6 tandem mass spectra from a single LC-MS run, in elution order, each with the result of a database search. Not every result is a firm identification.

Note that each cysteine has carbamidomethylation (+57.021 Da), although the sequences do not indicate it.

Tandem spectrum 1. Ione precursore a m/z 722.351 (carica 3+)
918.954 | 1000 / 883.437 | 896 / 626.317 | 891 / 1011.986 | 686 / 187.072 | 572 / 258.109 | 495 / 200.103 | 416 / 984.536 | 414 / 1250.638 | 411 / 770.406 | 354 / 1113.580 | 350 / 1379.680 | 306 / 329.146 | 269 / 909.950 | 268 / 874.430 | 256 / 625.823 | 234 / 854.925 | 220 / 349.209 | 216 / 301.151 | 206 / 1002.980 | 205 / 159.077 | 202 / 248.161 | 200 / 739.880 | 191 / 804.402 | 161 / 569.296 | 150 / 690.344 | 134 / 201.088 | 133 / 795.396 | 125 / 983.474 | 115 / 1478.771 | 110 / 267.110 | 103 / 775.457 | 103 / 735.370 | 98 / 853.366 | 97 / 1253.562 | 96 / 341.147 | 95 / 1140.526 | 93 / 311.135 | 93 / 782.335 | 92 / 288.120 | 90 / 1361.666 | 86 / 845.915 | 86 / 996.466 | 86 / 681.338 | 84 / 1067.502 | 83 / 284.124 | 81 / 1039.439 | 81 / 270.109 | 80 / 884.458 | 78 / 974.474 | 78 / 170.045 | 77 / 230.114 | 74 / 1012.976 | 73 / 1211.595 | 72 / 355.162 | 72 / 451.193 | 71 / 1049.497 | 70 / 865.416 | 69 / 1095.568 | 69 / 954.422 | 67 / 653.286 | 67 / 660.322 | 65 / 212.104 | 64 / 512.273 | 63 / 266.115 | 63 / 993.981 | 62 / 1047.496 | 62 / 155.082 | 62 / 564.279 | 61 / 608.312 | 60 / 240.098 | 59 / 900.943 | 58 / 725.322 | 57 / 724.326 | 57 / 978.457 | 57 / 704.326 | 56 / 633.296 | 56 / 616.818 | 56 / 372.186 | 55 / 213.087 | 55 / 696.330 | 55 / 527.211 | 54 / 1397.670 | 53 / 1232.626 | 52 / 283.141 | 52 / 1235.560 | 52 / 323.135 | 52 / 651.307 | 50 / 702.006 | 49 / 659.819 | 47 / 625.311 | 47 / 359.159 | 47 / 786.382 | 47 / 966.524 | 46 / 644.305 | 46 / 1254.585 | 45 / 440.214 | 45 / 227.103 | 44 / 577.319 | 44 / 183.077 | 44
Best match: no confident match

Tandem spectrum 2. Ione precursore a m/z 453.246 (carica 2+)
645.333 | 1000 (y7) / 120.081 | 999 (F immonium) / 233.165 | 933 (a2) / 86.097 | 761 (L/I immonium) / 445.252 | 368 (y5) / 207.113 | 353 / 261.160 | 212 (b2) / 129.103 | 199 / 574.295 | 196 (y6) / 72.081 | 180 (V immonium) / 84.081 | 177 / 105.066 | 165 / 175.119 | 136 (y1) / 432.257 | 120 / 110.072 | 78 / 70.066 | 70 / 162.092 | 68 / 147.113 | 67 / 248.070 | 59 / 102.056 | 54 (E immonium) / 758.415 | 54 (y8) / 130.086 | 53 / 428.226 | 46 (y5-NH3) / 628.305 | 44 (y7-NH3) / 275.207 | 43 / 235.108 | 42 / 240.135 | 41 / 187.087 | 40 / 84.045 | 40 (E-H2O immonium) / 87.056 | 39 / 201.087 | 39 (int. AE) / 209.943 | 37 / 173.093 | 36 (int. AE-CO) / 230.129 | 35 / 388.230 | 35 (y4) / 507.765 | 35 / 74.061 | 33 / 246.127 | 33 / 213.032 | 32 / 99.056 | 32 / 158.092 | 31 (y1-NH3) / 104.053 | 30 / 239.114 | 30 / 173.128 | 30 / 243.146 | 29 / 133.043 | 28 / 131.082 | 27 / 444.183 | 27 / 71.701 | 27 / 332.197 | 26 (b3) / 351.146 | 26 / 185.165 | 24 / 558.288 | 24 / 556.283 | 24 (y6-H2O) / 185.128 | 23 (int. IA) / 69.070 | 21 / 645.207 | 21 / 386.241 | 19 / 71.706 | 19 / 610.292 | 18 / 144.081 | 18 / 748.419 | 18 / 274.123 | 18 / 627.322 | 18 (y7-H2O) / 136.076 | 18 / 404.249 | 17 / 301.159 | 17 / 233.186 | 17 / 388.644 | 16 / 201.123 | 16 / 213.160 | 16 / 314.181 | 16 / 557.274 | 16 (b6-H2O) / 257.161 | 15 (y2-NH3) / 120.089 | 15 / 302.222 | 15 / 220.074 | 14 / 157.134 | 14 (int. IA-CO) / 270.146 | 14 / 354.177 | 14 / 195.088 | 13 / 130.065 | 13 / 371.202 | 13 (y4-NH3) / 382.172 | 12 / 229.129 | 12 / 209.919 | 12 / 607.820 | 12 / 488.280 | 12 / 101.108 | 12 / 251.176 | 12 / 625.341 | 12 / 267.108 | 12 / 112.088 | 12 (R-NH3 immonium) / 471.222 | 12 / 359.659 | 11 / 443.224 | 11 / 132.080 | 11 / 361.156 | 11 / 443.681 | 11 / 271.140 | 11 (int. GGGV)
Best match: FIAEGGGVR - 99%

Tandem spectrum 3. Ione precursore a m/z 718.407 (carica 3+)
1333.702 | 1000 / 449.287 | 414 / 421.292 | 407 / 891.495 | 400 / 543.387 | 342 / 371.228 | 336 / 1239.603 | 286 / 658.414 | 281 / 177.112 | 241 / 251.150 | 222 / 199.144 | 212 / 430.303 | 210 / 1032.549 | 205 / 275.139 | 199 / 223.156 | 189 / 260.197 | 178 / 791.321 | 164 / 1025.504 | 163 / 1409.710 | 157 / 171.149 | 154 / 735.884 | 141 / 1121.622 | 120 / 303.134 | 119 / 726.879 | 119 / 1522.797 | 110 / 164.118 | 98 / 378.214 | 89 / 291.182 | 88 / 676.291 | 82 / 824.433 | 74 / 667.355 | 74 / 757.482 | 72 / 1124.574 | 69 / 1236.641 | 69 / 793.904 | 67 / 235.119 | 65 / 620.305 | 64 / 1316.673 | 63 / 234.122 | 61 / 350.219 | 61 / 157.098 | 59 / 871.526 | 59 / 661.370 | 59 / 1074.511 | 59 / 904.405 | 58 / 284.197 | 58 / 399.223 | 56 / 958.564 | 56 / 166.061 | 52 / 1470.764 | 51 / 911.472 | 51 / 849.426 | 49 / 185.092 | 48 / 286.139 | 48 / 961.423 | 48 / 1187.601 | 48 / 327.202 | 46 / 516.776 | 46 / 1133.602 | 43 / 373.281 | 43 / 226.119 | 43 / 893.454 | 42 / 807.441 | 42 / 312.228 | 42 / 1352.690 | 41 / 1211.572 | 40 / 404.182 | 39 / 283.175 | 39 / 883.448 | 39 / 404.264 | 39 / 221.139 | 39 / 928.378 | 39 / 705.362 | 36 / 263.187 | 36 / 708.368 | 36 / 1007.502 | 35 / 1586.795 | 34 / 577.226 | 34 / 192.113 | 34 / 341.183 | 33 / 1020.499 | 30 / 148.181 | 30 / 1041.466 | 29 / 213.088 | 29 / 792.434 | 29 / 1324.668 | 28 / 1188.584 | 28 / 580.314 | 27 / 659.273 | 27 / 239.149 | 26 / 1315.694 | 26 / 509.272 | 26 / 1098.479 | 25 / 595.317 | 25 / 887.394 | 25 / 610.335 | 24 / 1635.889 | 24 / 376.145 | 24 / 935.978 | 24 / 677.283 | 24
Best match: no reliable match

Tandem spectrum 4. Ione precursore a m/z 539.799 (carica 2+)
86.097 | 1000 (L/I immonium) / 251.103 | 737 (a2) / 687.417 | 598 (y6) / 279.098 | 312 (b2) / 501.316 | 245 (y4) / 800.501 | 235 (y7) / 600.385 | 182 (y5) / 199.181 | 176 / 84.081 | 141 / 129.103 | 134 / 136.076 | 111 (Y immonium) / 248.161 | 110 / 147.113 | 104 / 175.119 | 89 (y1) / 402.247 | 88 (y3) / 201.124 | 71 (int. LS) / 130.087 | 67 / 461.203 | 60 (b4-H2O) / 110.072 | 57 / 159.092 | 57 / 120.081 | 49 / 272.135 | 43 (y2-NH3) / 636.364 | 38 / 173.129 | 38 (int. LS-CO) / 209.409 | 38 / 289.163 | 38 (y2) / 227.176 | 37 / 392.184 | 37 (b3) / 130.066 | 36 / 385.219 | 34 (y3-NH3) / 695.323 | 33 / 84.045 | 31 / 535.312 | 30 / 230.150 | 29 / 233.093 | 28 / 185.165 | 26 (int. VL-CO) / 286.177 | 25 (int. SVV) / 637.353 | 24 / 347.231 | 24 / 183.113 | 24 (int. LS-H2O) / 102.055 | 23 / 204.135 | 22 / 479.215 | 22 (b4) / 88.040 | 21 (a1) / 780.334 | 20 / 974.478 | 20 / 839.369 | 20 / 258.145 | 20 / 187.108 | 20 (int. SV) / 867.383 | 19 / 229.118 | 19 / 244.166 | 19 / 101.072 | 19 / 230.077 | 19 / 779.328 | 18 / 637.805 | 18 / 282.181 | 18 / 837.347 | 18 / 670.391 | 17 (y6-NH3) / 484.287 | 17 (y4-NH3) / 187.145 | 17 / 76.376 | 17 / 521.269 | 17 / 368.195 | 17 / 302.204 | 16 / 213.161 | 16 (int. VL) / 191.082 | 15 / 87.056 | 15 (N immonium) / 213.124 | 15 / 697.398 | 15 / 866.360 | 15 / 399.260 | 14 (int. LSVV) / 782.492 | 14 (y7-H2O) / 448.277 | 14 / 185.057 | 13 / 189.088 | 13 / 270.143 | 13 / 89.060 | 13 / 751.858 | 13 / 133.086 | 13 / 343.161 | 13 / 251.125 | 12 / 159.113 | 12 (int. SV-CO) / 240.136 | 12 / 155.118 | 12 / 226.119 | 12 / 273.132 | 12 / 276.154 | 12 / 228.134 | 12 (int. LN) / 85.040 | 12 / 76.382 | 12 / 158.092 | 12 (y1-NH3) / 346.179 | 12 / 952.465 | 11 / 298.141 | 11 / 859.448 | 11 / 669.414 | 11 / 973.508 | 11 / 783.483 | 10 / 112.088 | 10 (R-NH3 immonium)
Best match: DYLSVVLNR - 99%

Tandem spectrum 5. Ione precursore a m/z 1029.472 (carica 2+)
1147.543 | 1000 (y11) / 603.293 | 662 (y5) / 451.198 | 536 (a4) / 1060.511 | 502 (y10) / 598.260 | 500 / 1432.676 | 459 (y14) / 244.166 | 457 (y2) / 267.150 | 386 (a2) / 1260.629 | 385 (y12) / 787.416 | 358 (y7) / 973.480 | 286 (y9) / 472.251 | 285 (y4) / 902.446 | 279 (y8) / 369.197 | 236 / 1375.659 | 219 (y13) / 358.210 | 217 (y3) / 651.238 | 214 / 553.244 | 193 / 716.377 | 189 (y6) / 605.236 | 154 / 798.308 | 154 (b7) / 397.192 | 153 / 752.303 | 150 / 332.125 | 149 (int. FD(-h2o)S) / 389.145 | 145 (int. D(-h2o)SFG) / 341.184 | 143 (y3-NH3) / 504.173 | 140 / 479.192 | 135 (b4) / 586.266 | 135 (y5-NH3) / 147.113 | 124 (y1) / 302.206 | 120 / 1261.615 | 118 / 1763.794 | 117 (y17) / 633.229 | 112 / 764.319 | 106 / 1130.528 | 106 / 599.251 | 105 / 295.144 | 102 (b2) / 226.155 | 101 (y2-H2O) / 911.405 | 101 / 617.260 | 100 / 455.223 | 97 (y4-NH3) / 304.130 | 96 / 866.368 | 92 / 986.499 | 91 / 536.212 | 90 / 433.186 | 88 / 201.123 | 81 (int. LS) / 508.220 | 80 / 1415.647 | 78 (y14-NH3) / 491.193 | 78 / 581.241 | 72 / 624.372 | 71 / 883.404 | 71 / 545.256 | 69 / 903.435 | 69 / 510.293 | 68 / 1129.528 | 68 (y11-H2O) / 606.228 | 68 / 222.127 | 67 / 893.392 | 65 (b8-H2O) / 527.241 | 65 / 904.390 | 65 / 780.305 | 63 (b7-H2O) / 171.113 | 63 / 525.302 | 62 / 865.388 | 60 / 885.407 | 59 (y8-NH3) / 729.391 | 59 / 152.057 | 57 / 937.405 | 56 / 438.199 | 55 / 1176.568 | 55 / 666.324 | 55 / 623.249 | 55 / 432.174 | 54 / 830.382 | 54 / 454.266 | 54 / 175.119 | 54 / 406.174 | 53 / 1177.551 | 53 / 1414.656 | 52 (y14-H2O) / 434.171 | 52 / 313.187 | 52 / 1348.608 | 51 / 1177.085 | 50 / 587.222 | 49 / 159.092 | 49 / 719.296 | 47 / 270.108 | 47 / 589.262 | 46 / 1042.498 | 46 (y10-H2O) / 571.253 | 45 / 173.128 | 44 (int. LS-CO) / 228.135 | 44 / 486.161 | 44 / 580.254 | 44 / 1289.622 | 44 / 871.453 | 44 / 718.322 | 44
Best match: FFD(-h2o)SFGDLSSADAIMNNPK - 45%; or FFDS(-h2o)FGDLSSADAIMNNPK - 40%

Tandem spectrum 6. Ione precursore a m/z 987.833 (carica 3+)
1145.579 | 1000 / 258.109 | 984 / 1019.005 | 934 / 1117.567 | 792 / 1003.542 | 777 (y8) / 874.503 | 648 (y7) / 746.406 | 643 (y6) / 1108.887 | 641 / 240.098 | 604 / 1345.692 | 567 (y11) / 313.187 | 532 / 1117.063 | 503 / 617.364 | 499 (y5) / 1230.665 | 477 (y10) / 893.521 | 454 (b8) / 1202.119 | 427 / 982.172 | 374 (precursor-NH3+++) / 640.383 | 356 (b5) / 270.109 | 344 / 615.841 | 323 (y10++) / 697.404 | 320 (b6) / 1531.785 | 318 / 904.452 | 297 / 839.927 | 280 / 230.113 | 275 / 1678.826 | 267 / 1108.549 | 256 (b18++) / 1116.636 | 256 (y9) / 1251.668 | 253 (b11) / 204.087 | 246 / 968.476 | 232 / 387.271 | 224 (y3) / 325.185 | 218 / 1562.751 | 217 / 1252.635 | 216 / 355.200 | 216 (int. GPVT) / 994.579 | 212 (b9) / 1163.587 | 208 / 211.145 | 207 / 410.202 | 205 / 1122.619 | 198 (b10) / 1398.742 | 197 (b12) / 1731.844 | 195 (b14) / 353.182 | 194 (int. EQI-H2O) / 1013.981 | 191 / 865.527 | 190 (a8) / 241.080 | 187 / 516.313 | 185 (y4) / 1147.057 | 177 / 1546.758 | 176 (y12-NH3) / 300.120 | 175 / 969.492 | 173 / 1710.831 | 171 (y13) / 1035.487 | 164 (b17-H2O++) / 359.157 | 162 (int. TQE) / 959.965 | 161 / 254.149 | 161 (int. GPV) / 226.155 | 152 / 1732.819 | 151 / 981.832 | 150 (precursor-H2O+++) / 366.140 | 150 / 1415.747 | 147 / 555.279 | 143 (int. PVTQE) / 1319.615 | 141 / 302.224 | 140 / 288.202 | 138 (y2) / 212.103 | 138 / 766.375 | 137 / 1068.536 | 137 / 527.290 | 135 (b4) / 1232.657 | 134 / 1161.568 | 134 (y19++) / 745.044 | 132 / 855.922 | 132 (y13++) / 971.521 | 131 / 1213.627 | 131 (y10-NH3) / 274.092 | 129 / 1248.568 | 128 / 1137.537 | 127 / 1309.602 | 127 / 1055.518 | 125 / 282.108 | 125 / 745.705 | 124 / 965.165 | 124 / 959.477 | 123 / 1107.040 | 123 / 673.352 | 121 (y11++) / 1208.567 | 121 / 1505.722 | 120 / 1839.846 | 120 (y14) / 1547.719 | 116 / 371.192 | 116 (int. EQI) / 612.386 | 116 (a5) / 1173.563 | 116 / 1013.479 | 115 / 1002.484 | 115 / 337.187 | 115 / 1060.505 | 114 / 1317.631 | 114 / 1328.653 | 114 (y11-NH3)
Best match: LREQIGPVTQEFW(diox)DNLEKETEVLR - 90%

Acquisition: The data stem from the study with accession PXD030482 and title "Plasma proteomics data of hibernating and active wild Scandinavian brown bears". The sample comes from Ursus arctos arctos. Sample details: material: blood plasma (EDTA); extract: 50K MWCO filter permeate. Cleaved with trypsin. Precursors were fragmented using HCD; instrument: Q Exactive HF.